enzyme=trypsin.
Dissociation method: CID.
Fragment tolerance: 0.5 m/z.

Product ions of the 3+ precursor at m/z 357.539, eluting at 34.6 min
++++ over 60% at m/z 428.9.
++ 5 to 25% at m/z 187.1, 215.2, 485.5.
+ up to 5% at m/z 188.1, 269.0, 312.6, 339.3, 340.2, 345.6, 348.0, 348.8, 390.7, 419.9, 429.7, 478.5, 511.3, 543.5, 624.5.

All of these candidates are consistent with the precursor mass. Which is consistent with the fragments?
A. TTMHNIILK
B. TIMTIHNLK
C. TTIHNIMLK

Option B, TIMTIHNLK.

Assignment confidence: 98%
Fragment ions:
* 187.1 = a(2)
* 215.2 = b(2)
* 419.9 = y(7)-H2O++
* 428.9 = y(7)++
* 485.5 = y(8)++
* 511.3 = y(4)
* 624.5 = y(5)